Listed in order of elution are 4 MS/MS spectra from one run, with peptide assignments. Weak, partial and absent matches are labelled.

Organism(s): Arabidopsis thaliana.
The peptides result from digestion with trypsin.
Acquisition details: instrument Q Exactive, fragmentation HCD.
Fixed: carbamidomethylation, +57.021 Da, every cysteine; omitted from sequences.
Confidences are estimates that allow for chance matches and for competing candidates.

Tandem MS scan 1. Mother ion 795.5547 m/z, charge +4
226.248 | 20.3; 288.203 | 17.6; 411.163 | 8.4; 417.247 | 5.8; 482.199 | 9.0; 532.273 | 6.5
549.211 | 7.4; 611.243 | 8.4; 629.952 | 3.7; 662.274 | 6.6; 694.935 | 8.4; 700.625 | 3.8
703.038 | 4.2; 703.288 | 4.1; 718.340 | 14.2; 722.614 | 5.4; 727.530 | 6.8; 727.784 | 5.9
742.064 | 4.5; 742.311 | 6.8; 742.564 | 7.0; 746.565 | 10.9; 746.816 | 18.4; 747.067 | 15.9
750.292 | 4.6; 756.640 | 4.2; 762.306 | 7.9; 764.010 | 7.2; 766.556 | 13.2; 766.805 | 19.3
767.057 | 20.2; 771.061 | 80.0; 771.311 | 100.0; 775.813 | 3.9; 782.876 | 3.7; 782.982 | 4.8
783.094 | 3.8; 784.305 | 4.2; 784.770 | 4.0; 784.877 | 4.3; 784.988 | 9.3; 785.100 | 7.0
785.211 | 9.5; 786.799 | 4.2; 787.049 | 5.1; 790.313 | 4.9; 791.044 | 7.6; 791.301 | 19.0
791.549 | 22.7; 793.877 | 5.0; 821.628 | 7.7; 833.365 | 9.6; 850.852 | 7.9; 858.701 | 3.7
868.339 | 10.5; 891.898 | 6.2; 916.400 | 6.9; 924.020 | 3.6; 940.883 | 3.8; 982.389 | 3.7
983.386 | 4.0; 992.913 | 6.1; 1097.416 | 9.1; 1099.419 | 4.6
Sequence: SGEHAEGEANDSQS(+79.97)GEKKEDT(+79.97)DGEDEIR
Probability correct: 60%
Other candidates: SGEHAEGEANDS(+79.97)QSGEKKEDT(+79.97)DGEDEIR - 35%
The doubt is over which residue is modified.
What each peak is, assuming the first:
226.248 | 20.3 ?; 288.203 | 17.6 y(2); 411.163 | 8.4 b(4); 417.247 | 5.8 y(3); 482.199 | 9.0 b(5); 532.273 | 6.5 y(4)
549.211 | 7.4 b(11)^2; 611.243 | 8.4 b(6); 629.952 | 3.7 ?; 662.274 | 6.6 ?; 694.935 | 8.4 y(17)^3; 700.625 | 3.8 ?
703.038 | 4.2 ?; 703.288 | 4.1 ?; 718.340 | 14.2 y(6); 722.614 | 5.4 b(20)^3; 727.530 | 6.8 ?; 727.784 | 5.9 ?
742.064 | 4.5 ?; 742.311 | 6.8 ?; 742.564 | 7.0 ?; 746.565 | 10.9 ?; 746.816 | 18.4 ?; 747.067 | 15.9 ?
750.292 | 4.6 ?; 756.640 | 4.2 ?; 762.306 | 7.9 ?; 764.010 | 7.2 ?; 766.556 | 13.2 ?; 766.805 | 19.3 ?
767.057 | 20.2 ?; 771.061 | 80.0 parent-H3PO4^4; 771.311 | 100.0 parent-H3PO4^4 13C; 775.813 | 3.9 ?; 782.876 | 3.7 ?; 782.982 | 4.8 ?
783.094 | 3.8 ?; 784.305 | 4.2 b(16)-H3PO4^2; 784.770 | 4.0 ?; 784.877 | 4.3 ?; 784.988 | 9.3 ?; 785.100 | 7.0 ?
785.211 | 9.5 ?; 786.799 | 4.2 ?; 787.049 | 5.1 ?; 790.313 | 4.9 ?; 791.044 | 7.6 ?; 791.301 | 19.0 parent-NH3^4
791.549 | 22.7 parent-NH3^4 13C; 793.877 | 5.0 ?; 821.628 | 7.7 ?; 833.365 | 9.6 y(7); 850.852 | 7.9 y(14)^2; 858.701 | 3.7 ?
868.339 | 10.5 b(9); 891.898 | 6.2 ?; 916.400 | 6.9 y(8)-H3PO4; 924.020 | 3.6 ?; 940.883 | 3.8 ?; 982.389 | 3.7 b(10)
983.386 | 4.0 b(10) 13C; 992.913 | 6.1 y(17)-H3PO4^2; 1097.416 | 9.1 b(11); 1099.419 | 4.6 y(18)^2

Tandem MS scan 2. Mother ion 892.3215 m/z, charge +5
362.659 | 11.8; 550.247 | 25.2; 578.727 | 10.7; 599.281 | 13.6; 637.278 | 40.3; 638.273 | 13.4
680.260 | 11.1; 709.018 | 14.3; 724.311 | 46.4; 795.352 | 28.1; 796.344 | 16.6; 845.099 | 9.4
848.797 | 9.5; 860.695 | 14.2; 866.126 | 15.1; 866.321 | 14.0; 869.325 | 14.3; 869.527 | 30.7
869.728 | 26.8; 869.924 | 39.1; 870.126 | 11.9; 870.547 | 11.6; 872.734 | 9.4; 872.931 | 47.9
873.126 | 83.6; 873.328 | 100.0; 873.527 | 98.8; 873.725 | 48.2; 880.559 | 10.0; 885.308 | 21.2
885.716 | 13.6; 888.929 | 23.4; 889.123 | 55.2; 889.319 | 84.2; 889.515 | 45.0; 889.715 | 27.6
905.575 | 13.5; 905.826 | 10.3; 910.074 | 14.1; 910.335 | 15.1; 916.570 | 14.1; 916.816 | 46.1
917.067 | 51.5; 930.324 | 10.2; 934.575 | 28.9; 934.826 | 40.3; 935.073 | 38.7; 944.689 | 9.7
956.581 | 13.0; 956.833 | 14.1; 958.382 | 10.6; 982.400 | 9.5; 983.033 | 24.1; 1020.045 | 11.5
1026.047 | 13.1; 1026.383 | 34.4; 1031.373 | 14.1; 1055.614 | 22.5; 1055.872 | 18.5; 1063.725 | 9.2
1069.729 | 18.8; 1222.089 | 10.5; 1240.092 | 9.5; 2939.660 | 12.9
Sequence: (-17.03)-QKPFDEDDS(+79.97)EEEDDNNHHCDHNHEHSESGEASSSNDSK
Probability correct: 50%
Other candidates: (-17.03)-QKPFDEDDSEEEDDNNHHCDHNHEHSES(+79.97)GEASSSNDSK - 5%
The doubt is over which residue is modified.
What each peak is, assuming the first:
362.659 | 11.8 y(7)^2; 550.247 | 25.2 y(5); 578.727 | 10.7 b(10)-H3PO4^2; 599.281 | 13.6 b(5); 637.278 | 40.3 y(6); 638.273 | 13.4 ?
680.260 | 11.1 ?; 709.018 | 14.3 ?; 724.311 | 46.4 y(7); 795.352 | 28.1 y(8); 796.344 | 16.6 ?; 845.099 | 9.4 ?
848.797 | 9.5 ?; 860.695 | 14.2 ?; 866.126 | 15.1 ?; 866.321 | 14.0 ?; 869.325 | 14.3 ?; 869.527 | 30.7 ?
869.728 | 26.8 ?; 869.924 | 39.1 ?; 870.126 | 11.9 ?; 870.547 | 11.6 ?; 872.734 | 9.4 parent-H3PO4^5; 872.931 | 47.9 ?
873.126 | 83.6 ?; 873.328 | 100.0 ?; 873.527 | 98.8 ?; 873.725 | 48.2 ?; 880.559 | 10.0 ?; 885.308 | 21.2 ?
885.716 | 13.6 ?; 888.929 | 23.4 ?; 889.123 | 55.2 ?; 889.319 | 84.2 ?; 889.515 | 45.0 ?; 889.715 | 27.6 ?
905.575 | 13.5 ?; 905.826 | 10.3 ?; 910.074 | 14.1 ?; 910.335 | 15.1 ?; 916.570 | 14.1 ?; 916.816 | 46.1 ?
917.067 | 51.5 ?; 930.324 | 10.2 ?; 934.575 | 28.9 ?; 934.826 | 40.3 ?; 935.073 | 38.7 ?; 944.689 | 9.7 ?
956.581 | 13.0 ?; 956.833 | 14.1 ?; 958.382 | 10.6 b(8); 982.400 | 9.5 ?; 983.033 | 24.1 ?; 1020.045 | 11.5 ?
1026.047 | 13.1 ?; 1026.383 | 34.4 ?; 1031.373 | 14.1 ?; 1055.614 | 22.5 ?; 1055.872 | 18.5 ?; 1063.725 | 9.2 ?
1069.729 | 18.8 ?; 1222.089 | 10.5 ?; 1240.092 | 9.5 ?; 2939.660 | 12.9 ?

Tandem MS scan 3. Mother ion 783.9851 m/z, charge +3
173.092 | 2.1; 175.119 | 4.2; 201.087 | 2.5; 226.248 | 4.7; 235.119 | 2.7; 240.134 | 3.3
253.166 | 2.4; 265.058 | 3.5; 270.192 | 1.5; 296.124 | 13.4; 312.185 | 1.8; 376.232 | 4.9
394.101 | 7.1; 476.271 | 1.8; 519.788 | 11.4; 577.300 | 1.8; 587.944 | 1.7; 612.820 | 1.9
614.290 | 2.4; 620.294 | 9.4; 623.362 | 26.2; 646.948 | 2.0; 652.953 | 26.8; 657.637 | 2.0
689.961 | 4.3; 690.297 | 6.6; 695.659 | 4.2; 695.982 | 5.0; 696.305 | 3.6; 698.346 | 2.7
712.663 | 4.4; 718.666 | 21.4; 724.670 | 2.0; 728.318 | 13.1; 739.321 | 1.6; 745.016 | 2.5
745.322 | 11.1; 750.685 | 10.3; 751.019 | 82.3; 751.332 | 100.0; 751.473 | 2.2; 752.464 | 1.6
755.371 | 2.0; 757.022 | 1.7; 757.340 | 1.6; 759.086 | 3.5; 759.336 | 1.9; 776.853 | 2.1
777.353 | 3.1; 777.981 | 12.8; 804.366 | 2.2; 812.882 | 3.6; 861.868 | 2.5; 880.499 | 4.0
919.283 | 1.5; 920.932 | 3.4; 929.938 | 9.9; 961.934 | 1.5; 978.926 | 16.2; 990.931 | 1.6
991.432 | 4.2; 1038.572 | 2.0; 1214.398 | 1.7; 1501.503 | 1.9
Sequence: S(+79.97)PEPHDSS(+79.97)EADSAEKPTHIR
Probability correct: 50%
Other candidates: S(+79.97)PEPHDS(+79.97)SEADSAEKPTHIR - 45%
The doubt is over which residue is modified.
What each peak is, assuming the first:
173.092 | 2.1 internal EA-CO; 175.119 | 4.2 y(1); 201.087 | 2.5 internal EA; 226.248 | 4.7 ?; 235.119 | 2.7 internal PH; 240.134 | 3.3 ?
253.166 | 2.4 ?; 265.058 | 3.5 b(2); 270.192 | 1.5 y(2)-H2O; 296.124 | 13.4 b(3)-H3PO4; 312.185 | 1.8 y(5)^2; 376.232 | 4.9 y(6)^2
394.101 | 7.1 b(3); 476.271 | 1.8 y(8)^2; 519.788 | 11.4 y(9)^2; 577.300 | 1.8 y(10)^2; 587.944 | 1.7 ?; 612.820 | 1.9 y(11)^2
614.290 | 2.4 ?; 620.294 | 9.4 ?; 623.362 | 26.2 y(5); 646.948 | 2.0 ?; 652.953 | 26.8 y(17)^3; 657.637 | 2.0 ?
689.961 | 4.3 ?; 690.297 | 6.6 ?; 695.659 | 4.2 ?; 695.982 | 5.0 ?; 696.305 | 3.6 ?; 698.346 | 2.7 ?
712.663 | 4.4 ?; 718.666 | 21.4 ?; 724.670 | 2.0 ?; 728.318 | 13.1 y(19)^3; 739.321 | 1.6 ?; 745.016 | 2.5 ?
745.322 | 11.1 ?; 750.685 | 10.3 ?; 751.019 | 82.3 ?; 751.332 | 100.0 parent-H3PO4^3; 751.473 | 2.2 ?; 752.464 | 1.6 ?
755.371 | 2.0 y(14)-H3PO4^2; 757.022 | 1.7 ?; 757.340 | 1.6 ?; 759.086 | 3.5 ?; 759.336 | 1.9 ?; 776.853 | 2.1 ?
777.353 | 3.1 ?; 777.981 | 12.8 parent-H2O^3; 804.366 | 2.2 ?; 812.882 | 3.6 y(15)-H3PO4^2; 861.868 | 2.5 y(15)^2; 880.499 | 4.0 y(7)
919.283 | 1.5 ?; 920.932 | 3.4 ?; 929.938 | 9.9 y(17)-H3PO4^2; 961.934 | 1.5 ?; 978.926 | 16.2 y(17)^2; 990.931 | 1.6 ?
991.432 | 4.2 ?; 1038.572 | 2.0 y(9); 1214.398 | 1.7 b(11)-H3PO4; 1501.503 | 1.9 b(14)-H3PO4

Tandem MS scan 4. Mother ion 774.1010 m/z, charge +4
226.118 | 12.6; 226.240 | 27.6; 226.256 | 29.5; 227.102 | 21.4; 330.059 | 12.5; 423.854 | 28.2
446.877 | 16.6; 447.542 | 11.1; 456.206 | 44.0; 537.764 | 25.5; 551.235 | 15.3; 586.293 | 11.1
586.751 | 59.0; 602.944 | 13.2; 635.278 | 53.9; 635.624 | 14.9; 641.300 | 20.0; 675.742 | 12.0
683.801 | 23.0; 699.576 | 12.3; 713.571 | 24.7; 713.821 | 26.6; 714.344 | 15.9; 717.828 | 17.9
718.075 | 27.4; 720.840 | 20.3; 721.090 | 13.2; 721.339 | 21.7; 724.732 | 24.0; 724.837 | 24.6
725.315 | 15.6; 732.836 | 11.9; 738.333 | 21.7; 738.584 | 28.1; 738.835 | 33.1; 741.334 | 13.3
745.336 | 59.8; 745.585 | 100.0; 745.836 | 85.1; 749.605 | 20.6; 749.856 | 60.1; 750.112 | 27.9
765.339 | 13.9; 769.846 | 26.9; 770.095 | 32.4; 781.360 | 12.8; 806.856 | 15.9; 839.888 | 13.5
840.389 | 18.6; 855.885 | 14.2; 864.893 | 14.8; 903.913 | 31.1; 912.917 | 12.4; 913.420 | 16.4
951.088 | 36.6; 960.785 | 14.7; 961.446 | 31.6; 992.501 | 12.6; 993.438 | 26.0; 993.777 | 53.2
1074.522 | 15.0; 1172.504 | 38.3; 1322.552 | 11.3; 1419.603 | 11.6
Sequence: SPS(+79.97)PLHHHQAPPPPPPQSSFHHEQDQP
Probability correct: 40%
Other candidates: S(+79.97)PSPLHHHQAPPPPPPQSSFHHEQDQP - 20%
The doubt is over which residue is modified.
What each peak is, assuming the first:
226.118 | 12.6 y(2)-H2O; 226.240 | 27.6 ?; 226.256 | 29.5 ?; 227.102 | 21.4 y(2)-NH3; 330.059 | 12.5 ?; 423.854 | 28.2 b(11)^3
446.877 | 16.6 ?; 447.542 | 11.1 ?; 456.206 | 44.0 b(12)^3; 537.764 | 25.5 b(10)-H3PO4^2; 551.235 | 15.3 b(9)^2; 586.293 | 11.1 b(11)-H3PO4^2
586.751 | 59.0 b(10)^2; 602.944 | 13.2 ?; 635.278 | 53.9 b(11)^2; 635.624 | 14.9 ?; 641.300 | 20.0 y(17)^3; 675.742 | 12.0 ?
683.801 | 23.0 b(12)^2; 699.576 | 12.3 ?; 713.571 | 24.7 ?; 713.821 | 26.6 ?; 714.344 | 15.9 ?; 717.828 | 17.9 ?
718.075 | 27.4 ?; 720.840 | 20.3 ?; 721.090 | 13.2 ?; 721.339 | 21.7 ?; 724.732 | 24.0 ?; 724.837 | 24.6 ?
725.315 | 15.6 ?; 732.836 | 11.9 ?; 738.333 | 21.7 ?; 738.584 | 28.1 ?; 738.835 | 33.1 ?; 741.334 | 13.3 ?
745.336 | 59.8 ?; 745.585 | 100.0 ?; 745.836 | 85.1 ?; 749.605 | 20.6 parent-H3PO4^4; 749.856 | 60.1 parent-H3PO4^4 13C; 750.112 | 27.9 parent-H3PO4^4 13C2
765.339 | 13.9 ?; 769.846 | 26.9 parent-NH3^4; 770.095 | 32.4 parent-NH3^4 13C; 781.360 | 12.8 ?; 806.856 | 15.9 y(14)-H2O^2; 839.888 | 13.5 ?
840.389 | 18.6 ?; 855.885 | 14.2 y(15)-NH3^2; 864.893 | 14.8 ?; 903.913 | 31.1 y(16)-H2O^2; 912.917 | 12.4 y(16)^2; 913.420 | 16.4 y(16)^2 13C
951.088 | 36.6 ?; 960.785 | 14.7 ?; 961.446 | 31.6 y(17)^2; 992.501 | 12.6 ?; 993.438 | 26.0 b(26)^3; 993.777 | 53.2 b(26)^3 13C
1074.522 | 15.0 b(10)-H3PO4; 1172.504 | 38.3 b(10); 1322.552 | 11.3 y(11)-NH3; 1419.603 | 11.6 y(12)-NH3